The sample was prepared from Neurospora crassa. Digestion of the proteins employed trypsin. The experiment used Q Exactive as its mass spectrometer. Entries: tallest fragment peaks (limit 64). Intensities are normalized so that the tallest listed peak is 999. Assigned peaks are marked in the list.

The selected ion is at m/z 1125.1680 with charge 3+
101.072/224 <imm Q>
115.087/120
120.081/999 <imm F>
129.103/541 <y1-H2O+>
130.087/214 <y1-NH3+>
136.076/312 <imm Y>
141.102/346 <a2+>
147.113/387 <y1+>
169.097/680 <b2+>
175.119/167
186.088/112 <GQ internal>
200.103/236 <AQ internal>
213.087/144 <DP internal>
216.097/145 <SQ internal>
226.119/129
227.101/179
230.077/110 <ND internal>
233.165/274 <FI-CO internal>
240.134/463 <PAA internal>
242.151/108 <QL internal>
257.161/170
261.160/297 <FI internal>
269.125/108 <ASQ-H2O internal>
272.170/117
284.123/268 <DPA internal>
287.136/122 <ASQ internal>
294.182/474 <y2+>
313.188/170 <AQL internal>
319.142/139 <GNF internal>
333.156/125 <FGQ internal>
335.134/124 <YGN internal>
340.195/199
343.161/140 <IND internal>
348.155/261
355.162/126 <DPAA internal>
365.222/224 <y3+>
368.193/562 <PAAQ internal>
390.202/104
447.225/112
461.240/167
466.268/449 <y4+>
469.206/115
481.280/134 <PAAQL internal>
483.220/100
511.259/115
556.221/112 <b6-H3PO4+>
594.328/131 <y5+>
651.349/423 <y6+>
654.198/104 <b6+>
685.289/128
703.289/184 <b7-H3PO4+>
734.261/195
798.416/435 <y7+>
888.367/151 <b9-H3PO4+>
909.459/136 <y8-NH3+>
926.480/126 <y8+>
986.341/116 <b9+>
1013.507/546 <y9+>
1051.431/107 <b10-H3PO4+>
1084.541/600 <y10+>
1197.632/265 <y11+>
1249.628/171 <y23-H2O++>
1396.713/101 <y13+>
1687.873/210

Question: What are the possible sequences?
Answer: APS(ph)GNM(ox)FGQYGNFINDPAAQLASQFGQTAFK
Conf.: high

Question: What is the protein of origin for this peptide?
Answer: Protein YIF1 (yif1, Q7SI28), residues 51 to 81.

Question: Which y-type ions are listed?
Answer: y1, y2, y3, y4, y5, y6, y7, y8, y9, y10, y11 and y13.

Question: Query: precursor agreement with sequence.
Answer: From the calculated m/z, 1125.1710, an error of -2.6 ppm follows.